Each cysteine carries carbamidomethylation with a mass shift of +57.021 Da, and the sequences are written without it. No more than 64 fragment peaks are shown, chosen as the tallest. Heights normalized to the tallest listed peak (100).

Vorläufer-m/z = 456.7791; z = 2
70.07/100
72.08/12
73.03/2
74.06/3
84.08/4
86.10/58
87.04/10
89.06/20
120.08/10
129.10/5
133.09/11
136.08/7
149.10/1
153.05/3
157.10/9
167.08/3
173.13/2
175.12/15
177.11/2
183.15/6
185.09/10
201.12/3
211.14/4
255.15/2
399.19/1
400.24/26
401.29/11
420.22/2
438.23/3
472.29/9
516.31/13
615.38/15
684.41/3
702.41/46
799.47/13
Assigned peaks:
70.07	Imm-P
86.10	Imm-L/I
702.41	y6+
400.24	y7++
175.12	y1+
615.38	y5+
516.31	y4+
799.47	y7+
72.08	Imm-V
401.29	y3+
185.09	internal PS
157.10	internal PS-CO
183.15	a2+
211.14	b2+
167.08	internal PS-H2O
399.19	internal PSVD
Sequence: LPSVDLLR
Confidence: 99%
Also possible: -
Formula: C41H73N11O12; Monoisotopic mass: 911.5440 Da; Intensity explained: 78%; Bonds covered: 6 of 7; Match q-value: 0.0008; Measured neutral mass: 911.544 Da; Residues whose order the peaks leave open: none

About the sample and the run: Sample source (organism): Leishmania mexicana MHOM/GT/2001/U1103. The study defines the protein composition of the Leishmania mexicana promastigote flagellum. Promastigotes were deflagellated by calcium shock and mechanical shearing; isolated flagella and deflagellated cell bodies were each split into detergent-soluble and detergent-insoluble fractions, and the four fractions were compared by label-free spectral index quantitation (SINQ) to find proteins enriched in each. Experimental condition: run type: fraction series; time: promastigote stage; material: deflagellated cell bodies; extract: detergent-soluble (1% octylglucoside supernatant); fraction: gel slice 3. Proteins were cut into peptides with trypsin. These spectra were measured on Q Exactive.